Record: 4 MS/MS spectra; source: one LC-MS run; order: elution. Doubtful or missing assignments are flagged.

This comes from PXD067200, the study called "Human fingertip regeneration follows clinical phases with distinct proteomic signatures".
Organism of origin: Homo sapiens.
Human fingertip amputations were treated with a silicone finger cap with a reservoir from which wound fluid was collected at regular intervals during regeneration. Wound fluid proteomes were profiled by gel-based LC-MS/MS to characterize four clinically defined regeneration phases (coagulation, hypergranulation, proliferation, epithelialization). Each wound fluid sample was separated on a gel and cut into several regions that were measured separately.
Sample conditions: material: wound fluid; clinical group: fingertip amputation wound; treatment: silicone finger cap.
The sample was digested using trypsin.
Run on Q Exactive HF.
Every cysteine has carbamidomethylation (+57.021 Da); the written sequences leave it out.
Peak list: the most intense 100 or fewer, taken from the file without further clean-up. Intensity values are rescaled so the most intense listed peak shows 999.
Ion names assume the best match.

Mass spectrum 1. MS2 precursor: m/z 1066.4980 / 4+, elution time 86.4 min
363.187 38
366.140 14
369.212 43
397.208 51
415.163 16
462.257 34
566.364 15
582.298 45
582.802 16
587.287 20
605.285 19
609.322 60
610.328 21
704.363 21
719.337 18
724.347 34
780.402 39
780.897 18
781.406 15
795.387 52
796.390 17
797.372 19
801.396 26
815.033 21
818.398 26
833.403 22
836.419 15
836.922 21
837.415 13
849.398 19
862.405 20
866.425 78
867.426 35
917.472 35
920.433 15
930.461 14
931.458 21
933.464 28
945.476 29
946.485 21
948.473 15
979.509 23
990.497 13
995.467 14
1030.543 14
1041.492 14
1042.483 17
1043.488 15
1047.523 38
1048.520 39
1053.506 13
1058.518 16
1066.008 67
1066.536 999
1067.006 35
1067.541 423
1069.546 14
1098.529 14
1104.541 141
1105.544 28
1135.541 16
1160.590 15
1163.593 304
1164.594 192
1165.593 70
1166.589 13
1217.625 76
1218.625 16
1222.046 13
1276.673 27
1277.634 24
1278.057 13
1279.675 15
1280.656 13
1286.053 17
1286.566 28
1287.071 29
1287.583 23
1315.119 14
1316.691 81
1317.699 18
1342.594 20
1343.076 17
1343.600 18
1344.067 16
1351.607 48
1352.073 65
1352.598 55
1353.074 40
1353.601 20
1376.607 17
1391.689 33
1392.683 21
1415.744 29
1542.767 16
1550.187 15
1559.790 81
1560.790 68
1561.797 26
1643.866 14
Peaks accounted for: nothing assigned
Best candidate: no confident match

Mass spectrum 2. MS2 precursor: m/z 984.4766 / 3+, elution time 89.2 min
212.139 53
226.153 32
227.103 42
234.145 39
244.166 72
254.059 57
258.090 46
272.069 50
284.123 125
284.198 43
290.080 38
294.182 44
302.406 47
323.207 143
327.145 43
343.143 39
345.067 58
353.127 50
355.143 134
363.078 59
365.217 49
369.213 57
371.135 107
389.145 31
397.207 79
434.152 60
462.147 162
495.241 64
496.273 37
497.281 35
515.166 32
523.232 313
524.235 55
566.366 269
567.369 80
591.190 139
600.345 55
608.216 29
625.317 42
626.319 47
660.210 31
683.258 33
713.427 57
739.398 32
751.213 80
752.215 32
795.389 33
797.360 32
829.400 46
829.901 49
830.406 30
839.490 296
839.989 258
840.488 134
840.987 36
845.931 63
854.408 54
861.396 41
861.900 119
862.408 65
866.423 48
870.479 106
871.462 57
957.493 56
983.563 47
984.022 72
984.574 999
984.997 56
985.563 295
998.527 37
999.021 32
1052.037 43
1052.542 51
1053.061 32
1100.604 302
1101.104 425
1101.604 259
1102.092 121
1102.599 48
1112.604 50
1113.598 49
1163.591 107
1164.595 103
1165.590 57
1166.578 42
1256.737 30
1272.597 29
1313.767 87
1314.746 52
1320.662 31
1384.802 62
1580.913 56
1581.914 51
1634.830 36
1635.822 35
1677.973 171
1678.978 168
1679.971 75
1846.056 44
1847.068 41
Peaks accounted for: nothing assigned
Best candidate: no reliable match

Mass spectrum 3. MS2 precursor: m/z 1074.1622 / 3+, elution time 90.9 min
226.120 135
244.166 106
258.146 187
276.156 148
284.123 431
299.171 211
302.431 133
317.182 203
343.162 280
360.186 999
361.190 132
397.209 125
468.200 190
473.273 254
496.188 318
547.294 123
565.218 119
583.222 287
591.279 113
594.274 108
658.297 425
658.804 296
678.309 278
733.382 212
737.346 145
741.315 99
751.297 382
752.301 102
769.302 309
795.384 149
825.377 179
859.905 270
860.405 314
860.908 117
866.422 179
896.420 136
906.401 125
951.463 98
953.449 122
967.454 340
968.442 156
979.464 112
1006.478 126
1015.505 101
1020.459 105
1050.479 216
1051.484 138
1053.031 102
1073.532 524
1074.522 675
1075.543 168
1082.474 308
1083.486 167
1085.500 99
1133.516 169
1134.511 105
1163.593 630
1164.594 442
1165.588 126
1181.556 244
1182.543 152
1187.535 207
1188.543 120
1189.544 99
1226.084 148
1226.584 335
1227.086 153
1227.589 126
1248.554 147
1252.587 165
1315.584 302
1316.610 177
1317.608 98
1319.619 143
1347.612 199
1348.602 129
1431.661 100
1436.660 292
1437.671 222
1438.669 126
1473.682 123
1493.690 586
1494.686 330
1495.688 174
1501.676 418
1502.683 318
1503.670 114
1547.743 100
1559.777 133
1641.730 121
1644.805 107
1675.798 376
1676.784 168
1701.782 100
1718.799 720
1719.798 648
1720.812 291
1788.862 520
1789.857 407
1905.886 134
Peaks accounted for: nothing assigned
Best candidate: unidentified
Part of the spectrum fits: DGWHSWPIAHQWPQGPSAVDAAFSWEEK (3+), giving 276.156 = y2 | 583.222 = b5 | 591.279 = y4 | 678.309 = y5 | 769.302 = b6 | 825.377 = y6 | 896.420 = y7 | 967.454 = y8 | 1050.479 = b9 | 1082.474 = y9 | 1187.535 = b10 | 1252.587 = y11 | 1436.660 = y13 | 1493.690 = y14 | 1501.676 = b12 | 1718.799 = y16

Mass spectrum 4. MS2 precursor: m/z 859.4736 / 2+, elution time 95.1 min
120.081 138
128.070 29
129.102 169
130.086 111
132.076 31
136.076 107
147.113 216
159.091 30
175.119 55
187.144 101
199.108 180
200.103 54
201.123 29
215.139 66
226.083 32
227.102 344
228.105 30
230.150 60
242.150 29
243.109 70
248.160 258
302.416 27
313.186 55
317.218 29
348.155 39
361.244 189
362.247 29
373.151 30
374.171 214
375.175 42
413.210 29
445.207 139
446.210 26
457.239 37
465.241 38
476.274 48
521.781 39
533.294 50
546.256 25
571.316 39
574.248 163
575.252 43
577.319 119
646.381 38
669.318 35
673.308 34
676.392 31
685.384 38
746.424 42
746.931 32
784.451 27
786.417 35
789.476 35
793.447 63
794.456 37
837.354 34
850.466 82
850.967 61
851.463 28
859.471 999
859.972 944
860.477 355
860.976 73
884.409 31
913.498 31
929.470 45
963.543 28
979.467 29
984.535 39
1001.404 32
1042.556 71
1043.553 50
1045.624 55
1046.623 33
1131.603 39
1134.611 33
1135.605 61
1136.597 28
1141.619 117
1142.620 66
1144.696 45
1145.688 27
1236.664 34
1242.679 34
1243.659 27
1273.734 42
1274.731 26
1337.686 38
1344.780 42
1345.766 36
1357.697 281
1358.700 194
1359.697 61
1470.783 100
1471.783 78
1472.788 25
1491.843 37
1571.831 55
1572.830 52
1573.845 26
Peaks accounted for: nothing assigned
Best candidate: not identified
Part of the spectrum fits: TLNQPDSQLQLTTGNGLFLSEGLK (3+), giving 147.113 = y1 | 215.139 = b2 | 317.218 = y3 | 457.239 = b4 | 533.294 = y5 | 646.381 = y6 | 669.318 = b6 | 793.447 = y7 | 884.409 = b8 | 1134.611 = y11